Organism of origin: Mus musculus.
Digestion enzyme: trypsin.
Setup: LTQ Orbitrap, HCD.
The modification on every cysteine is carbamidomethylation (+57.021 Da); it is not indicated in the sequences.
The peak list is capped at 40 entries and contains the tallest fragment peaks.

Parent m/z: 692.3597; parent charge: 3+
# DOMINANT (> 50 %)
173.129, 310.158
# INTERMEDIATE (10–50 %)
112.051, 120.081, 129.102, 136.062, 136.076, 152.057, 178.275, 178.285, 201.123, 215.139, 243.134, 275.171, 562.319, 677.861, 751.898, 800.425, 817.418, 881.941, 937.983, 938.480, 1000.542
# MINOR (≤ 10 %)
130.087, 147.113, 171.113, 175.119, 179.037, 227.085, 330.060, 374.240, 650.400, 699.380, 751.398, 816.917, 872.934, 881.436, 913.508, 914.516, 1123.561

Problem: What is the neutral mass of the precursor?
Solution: Applying (m/z − 1.00728) × 3 yields 2074.057 Da.

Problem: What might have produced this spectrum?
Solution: TVIEMFK(+226.08)SITHSTVGAK
Confidence: 90%

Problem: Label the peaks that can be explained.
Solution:
Imm-F	120.081
y1-18	129.102
y1-17	130.087
y1	147.113
a2	173.129
b2	201.123
int(IT)	215.139
int(IE)	243.134
y3	275.171
y4	374.240
y6	562.319
y11^2	677.861
y7	699.380
y12^2	751.398
y8	800.425
y13^2	816.917
y14^2	881.436
y14^2 iso1	881.941
y9	913.508
y15^2	937.983
y15^2 iso1	938.480
y10	1000.542

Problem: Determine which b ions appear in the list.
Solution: b2.

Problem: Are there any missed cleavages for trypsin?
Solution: There are none.